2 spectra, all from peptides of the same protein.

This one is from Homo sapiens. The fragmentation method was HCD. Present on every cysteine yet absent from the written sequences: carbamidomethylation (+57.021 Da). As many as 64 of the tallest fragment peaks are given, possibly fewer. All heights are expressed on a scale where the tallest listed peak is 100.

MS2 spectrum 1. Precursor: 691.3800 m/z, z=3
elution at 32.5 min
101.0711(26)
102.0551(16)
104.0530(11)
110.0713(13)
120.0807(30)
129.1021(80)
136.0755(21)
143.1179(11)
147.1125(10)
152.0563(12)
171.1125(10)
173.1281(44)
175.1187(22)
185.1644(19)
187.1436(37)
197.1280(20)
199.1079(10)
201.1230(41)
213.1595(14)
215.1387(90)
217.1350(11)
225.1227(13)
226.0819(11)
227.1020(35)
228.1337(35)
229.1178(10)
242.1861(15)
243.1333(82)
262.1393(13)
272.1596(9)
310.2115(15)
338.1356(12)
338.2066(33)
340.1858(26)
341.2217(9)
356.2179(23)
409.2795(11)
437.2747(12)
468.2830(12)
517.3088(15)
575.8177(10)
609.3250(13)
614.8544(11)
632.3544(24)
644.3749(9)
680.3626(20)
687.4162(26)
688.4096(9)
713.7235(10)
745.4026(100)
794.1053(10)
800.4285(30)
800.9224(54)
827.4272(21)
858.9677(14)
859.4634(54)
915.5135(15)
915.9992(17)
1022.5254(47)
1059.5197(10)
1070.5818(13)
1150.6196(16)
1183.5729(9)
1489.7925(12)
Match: ELIVQPELKYGDGIQLTR
Probability correct: 90%
Fragment matches:
745.4026  y_13^2+
215.1387  a_2
243.1333  b_2
859.4634  y_8
800.9224  y_14-NH3^2+
1022.5254  y_9
228.1337  VQ internal
227.1020  PE internal
338.2066  b_3-H2O
800.4285  y_14-H2O^2+
687.4162  y_6
101.0711  imm(Q)
340.1858  PEL internal
632.3544  y_11^2+
356.2179  b_3
175.1187  y_1
136.0755  imm(Y)
185.1644  IV-CO internal
1150.6196  y_10
102.0551  a_1
517.3088  y_4
242.1861  LK internal
915.5135  y_16^2+
858.9677  y_15^2+
213.1595  IV internal
225.1227  b_2-H2O
437.2747  b_4-H2O
1489.7925  y_13
468.2830  PELK internal
143.1179  GI-CO internal
575.8177  y_10^2+
199.1079  PE-CO internal
171.1125  GI internal

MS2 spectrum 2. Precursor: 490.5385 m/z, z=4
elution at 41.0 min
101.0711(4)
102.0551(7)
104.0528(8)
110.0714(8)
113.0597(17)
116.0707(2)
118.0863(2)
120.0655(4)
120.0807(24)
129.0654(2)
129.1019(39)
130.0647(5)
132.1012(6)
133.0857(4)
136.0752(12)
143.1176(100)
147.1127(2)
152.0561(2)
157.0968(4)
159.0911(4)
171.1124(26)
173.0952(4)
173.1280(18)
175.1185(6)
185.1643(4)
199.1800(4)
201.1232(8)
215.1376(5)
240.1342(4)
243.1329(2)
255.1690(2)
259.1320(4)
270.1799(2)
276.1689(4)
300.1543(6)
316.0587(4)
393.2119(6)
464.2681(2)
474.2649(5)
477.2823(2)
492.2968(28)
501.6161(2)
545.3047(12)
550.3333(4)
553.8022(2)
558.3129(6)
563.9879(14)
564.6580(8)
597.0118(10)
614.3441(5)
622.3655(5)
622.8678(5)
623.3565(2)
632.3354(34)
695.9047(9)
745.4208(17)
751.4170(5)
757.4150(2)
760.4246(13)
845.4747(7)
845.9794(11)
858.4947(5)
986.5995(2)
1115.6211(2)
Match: GLVGIEFKEKLLSAERAV
Probability correct: 99%
Fragment matches:
143.1176  a_2
129.1019  VG-CO internal
632.3354  y_6
171.1124  b_2
120.0807  imm(F)
173.1280  LS-CO internal
745.4208  y_7
563.9879  y_15^3+
760.4246  y_13^2+
545.3047  y_5
845.9794  y_15^2+ isotope
597.0118  y_16^3+
695.9047  y_12^2+
201.1232  LS internal
102.0551  imm(E)
845.4747  y_15^2+
300.1543  GIE internal
858.4947  y_8
622.8678  y_11^2+ isotope
622.3655  y_11^2+
215.1376  IE-CO internal
751.4170  y_13-H2O^2+
474.2649  y_4
276.1689  FK internal
157.0968  VG internal
986.5995  y_9
270.1799  b_3
243.1329  IE internal
118.0863  y_1
464.2681  y_12^3+
1115.6211  y_10

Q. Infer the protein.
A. Desmoplakin (DSP, P15924).